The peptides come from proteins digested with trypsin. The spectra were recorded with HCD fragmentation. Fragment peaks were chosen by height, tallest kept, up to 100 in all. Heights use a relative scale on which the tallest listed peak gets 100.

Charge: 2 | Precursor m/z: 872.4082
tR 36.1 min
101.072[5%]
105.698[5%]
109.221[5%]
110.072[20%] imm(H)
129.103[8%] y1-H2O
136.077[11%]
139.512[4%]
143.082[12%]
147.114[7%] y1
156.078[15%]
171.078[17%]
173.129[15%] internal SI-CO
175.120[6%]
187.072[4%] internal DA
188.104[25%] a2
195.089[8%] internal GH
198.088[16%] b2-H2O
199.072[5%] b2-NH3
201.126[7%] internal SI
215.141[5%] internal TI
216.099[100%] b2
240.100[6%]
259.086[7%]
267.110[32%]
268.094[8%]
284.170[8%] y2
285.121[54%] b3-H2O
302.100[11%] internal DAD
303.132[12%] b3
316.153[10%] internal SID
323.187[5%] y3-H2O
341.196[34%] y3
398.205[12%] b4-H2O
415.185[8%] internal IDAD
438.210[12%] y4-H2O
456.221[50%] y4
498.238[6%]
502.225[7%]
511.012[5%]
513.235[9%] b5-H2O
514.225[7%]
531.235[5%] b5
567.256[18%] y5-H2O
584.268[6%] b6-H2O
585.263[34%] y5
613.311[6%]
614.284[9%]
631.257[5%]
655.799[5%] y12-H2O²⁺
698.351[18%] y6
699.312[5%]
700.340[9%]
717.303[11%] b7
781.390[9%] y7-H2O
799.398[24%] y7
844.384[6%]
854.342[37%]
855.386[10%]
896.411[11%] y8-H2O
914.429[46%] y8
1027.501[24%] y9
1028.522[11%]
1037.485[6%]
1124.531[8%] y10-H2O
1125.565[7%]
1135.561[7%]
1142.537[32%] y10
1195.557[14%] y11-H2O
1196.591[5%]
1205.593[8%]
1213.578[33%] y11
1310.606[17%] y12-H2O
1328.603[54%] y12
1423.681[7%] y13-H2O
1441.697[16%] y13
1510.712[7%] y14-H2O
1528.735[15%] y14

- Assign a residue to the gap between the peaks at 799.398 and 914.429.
  Measured gap 115.031 versus residue mass 115.027: a match to aspartate (D).

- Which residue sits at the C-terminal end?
  K (lysine).

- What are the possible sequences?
  1. NTSIDADIDTIEN(deam)GHK, probability 0.99

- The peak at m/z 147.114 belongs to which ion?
  At m/z 147.114: y1, corresponding to the last residue (K), charge 1+.